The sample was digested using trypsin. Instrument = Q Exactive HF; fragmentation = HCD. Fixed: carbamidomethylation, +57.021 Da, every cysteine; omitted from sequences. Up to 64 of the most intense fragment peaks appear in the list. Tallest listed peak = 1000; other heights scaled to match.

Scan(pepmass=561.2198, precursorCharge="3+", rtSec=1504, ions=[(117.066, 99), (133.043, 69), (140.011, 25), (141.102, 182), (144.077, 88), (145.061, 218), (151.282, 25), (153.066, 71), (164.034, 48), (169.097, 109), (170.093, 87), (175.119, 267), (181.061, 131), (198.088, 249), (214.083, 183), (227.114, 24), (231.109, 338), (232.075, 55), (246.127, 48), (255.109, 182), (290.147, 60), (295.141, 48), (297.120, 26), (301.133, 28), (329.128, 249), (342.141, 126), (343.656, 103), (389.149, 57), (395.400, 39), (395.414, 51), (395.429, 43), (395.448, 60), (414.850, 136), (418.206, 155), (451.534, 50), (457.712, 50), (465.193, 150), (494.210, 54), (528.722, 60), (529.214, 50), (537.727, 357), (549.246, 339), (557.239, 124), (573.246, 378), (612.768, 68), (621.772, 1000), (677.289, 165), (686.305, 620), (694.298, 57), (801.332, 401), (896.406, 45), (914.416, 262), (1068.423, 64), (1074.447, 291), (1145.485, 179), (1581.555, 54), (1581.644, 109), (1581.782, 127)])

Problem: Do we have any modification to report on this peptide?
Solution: Affirmative: phosphorylation on S3.

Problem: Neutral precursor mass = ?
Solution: 1680.638 Da, which is the difference m/z − 1.00728 multiplied by 3.

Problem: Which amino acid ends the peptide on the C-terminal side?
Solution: Arginine, symbol R.

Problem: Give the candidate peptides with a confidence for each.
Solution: SGS[Phospho]QPACLDHMQDR
Confidence: 95%
Could also be: S[Phospho]GSQPACLDHMQDR (confidence 5%)
The fragments leave the site open.

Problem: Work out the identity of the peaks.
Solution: 117.066 a2; 133.043 C(cam) immonium; 141.102 internal-PA-28; 145.061 b2; 169.097 internal-PA; 175.119 y1; 214.083 b3-98; 232.075 internal-AC; 290.147 y2; 329.128 internal-PAC; 342.141 b4-98; 343.656 y5^2; 389.149 internal-CLD; 418.206 y3; 457.712 y7^2; 528.722 y8-18^2; 529.214 y8-17^2; 537.727 y8^2; 549.246 y4; 557.239 internal-PACLD; 573.246 y9^2; 612.768 y10-18^2; 621.772 y10^2; 677.289 y11-17^2; 686.305 y5; 694.298 internal-PACLDH; 801.332 y6; 896.406 y7-18; 914.416 y7; 1074.447 y8; 1145.485 y9